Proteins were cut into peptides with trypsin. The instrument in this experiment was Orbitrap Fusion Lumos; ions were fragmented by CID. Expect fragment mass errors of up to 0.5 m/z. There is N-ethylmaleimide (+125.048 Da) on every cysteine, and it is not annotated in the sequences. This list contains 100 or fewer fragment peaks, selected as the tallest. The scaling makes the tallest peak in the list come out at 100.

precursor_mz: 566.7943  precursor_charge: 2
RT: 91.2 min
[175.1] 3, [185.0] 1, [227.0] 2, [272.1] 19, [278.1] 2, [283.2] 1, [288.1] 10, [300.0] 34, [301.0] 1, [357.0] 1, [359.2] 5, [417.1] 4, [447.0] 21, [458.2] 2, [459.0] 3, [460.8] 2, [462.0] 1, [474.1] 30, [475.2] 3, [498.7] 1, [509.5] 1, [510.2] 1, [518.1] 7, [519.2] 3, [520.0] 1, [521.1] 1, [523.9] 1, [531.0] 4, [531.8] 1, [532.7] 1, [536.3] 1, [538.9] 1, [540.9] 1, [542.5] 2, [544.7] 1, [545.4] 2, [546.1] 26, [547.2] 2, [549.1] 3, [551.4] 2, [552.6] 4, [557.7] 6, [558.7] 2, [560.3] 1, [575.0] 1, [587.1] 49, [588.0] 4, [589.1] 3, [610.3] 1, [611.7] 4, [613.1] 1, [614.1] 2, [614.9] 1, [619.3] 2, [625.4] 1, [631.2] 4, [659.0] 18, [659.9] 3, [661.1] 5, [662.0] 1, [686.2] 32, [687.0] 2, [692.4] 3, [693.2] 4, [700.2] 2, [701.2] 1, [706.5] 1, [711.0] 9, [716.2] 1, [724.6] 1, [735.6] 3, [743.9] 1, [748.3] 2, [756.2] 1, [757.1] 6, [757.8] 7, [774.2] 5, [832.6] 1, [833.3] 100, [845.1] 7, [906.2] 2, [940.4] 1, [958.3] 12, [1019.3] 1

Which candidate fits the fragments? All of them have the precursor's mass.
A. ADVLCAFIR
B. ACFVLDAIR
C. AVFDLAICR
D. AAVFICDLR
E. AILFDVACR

Choose B, ACFVLDAIR.

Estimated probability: 99%
Peak annotations:
- y1, 175.1
- a2, 272.1
- y2, 288.1
- b2, 300.0
- y3, 359.2
- y7^2+, 417.1
- b3, 447.0
- y4, 474.1
- y4 M+1, 475.2
- a4, 518.1
- b4, 546.1
- b4 M+1, 547.2
- precursor-18^2+, 557.7
- y5, 587.1
- y5 M+1, 588.0
- a5, 631.2
- b5, 659.0
- b5 M+1, 659.9
- y6, 686.2
- y6 M+1, 687.0
- b6, 774.2
- y7, 833.3
- b7, 845.1
- b8, 958.3